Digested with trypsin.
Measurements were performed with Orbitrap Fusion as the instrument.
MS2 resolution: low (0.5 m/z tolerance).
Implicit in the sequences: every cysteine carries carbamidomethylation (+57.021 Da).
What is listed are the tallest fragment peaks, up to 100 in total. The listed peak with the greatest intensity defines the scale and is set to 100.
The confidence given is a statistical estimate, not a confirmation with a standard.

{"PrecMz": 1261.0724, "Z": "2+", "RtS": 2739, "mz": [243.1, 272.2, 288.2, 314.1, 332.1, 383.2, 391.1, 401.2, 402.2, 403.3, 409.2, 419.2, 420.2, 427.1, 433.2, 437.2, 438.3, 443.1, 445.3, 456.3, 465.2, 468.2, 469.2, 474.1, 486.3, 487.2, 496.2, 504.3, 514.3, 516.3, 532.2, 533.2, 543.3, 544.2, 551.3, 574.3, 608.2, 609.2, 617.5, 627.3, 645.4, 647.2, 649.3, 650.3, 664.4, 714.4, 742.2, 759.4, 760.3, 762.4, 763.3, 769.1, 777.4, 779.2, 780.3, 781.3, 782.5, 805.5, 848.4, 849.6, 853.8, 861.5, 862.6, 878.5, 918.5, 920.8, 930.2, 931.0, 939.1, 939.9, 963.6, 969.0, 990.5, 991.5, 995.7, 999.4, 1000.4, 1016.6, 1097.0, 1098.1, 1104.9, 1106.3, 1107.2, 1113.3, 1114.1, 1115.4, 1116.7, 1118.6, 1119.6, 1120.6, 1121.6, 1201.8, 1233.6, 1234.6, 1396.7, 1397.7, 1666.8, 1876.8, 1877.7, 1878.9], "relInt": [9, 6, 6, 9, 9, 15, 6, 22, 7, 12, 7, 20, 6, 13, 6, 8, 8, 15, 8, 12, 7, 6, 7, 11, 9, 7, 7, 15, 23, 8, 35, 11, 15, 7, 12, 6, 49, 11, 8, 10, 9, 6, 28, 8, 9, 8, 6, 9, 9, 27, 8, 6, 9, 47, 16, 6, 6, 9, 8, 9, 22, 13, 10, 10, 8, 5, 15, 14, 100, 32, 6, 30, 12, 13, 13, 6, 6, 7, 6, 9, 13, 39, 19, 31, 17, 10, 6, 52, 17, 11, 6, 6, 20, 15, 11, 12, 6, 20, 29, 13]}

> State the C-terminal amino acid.
Arginine, i.e. R.

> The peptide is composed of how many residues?
A total of 22 residues.

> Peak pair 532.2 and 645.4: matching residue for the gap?
The two peaks differ by 113.2; this matches leucine or isoleucine (L/I), residue mass 113.1.

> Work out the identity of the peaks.
433.2: y3 +EER | 649.3: y5 +SE | 762.4: y6 +I | 861.5: y7 +V | 990.5: y8 +E | 1118.6: y9 +Q | 1233.6: y10 +D | 1396.7: y11 +Y | 1876.8: y16 | 939.1: y16^2 | 995.7: y17^2 +I | 243.1: b2 +IE | 314.1: b3 +A | 401.2: b4 +S | 532.2: b5 +M | 645.4: b6 +I | 742.2: b7 +P | 383.2: b4-H2O | 514.3: b5-H2O | 627.3: b6-H2O | 504.3: a5 | 714.4: a7 | 402.2: b4 isotope | 533.2: b5 isotope | 650.3: y5 isotope | 763.3: y6 isotope | 1119.6: y9 isotope | 1234.6: y10 isotope | 1397.7: y11 isotope | 1877.7: y16 isotope

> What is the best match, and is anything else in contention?
IEASMIPNGPDYDQEVISEEER
Conf.: very strong, 99%
Other candidates: none